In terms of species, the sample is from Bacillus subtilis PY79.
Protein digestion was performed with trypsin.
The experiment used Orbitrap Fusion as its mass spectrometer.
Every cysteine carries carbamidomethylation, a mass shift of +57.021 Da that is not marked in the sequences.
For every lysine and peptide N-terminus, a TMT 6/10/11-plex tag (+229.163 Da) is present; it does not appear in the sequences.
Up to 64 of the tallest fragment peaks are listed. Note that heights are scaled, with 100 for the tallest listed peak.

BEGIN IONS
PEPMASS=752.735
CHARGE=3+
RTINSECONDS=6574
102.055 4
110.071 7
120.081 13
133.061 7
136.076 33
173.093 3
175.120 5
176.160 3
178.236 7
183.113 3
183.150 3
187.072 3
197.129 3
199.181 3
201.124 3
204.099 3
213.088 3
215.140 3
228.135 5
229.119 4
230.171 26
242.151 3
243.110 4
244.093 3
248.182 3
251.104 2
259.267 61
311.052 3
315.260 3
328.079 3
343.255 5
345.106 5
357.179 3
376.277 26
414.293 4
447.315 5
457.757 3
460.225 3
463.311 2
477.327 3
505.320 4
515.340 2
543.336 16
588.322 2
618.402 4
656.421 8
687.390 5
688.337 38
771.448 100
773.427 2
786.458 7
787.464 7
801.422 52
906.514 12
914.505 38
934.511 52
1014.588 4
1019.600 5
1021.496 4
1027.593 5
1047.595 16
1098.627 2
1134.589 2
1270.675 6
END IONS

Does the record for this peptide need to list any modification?
None to report.

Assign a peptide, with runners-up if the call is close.
DDIDLLLAGDLLNQNVTAN
Match probability: 0.99

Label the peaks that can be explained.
{"y1+": 133.06, "y2-NH3+": 187.07, "y2+": 204.10, "intact tag": 230.17, "int(LAG)": 242.15, "int(AGD)": 244.09, "int(LAGD)": 357.18, "b2+": 460.23, "b4+": 688.34, "a5+": 773.43, "b5+": 801.42, "b6+": 914.51, "b7+": 1027.59, "b8+": 1098.63, "b10+": 1270.68}

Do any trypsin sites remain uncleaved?
No missed cleavages.